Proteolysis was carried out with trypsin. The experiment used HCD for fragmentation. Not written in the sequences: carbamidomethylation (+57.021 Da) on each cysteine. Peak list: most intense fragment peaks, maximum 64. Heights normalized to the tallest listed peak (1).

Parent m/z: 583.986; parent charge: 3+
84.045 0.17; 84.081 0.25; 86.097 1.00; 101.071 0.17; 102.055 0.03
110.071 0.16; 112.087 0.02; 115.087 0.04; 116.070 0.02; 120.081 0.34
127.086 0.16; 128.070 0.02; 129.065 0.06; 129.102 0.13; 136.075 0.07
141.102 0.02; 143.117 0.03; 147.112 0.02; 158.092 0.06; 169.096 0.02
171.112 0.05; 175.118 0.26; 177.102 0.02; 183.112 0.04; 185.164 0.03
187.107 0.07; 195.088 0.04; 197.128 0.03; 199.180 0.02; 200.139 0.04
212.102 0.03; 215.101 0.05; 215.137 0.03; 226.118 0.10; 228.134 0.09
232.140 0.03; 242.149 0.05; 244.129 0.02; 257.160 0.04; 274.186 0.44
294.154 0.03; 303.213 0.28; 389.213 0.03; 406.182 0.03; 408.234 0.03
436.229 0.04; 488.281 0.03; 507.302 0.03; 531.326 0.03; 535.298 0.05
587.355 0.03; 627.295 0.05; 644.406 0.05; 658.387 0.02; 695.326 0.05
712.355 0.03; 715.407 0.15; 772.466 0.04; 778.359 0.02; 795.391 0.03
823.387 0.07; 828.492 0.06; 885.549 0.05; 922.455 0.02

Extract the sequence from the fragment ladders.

A precursor at m/z 583.986 with charge 3+ means a neutral mass of 1748.936 Da.

y series, read from the C-terminus, beginning at water plus a proton (19.018):
y1 175.118: +156.100 = R
y2 274.186: +99.068 = V
y3 389.213: +115.027 = D
y4 488.281: +99.068 = V
y5 587.355: +99.074 = V
y6 658.387: +71.032 = A
y7 715.407: +57.020 = G
y8 828.492: +113.085 = L/I
Intact peptide (MH+) less the final y ion: 921.45 = a gap that this step does not resolve

b series, reading in from the N-terminus, initial value a proton (1.007):
b(n) 129.065: +128.058 = a gap that could be Q, or A + G
b(n) 242.149: +113.084 = L/I
b(n) 436.229: +194.080 = a gap that could be G + H
b(n) 535.298: +99.069 = V
b(n) 695.326: +160.028 = C(+57.02)
b(n) 823.387: +128.061 = Q
b(n) 922.455: +99.068 = V

Reading, N- to C-terminus: <128.058>L<194.080>VCQVLGAVVDVR (unresolved stretches are given as masses). L stands for leucine or isoleucine, which have the same mass.

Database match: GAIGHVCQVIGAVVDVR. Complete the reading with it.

128.058 = GA (calculated 128.059)
194.080 = GH (calculated 194.080)
Calculated mass 1748.936 Da; observed 1748.936 Da.

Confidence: 99%
Peak annotations: 86.10 L/I immonium | 274.19 y2 | 175.12 y1 | 84.05 Q-NH3 immonium | 101.07 a2 | 110.07 H immonium | 715.41 y7 | 228.13 QV internal | 823.39 b8 | 187.11 VD-CO internal | 828.49 y8 | 129.07 b2 | 158.09 y1-NH3 | 695.33 b7 | 242.15 b3 | 535.30 b6 | 171.11 IG internal | 215.10 VD internal | 257.16 y2-NH3 | 195.09 GH internal | 200.14 QV-CO internal | 436.23 b5 | 408.23 a5 | 294.15 GHV internal | 143.12 IG-CO internal | 795.39 a8 | 488.28 y4 | 587.36 y5 | 389.21 y3 | 507.30 a6 | 922.46 b9 | 658.39 y6 | 112.09 R-NH3 immonium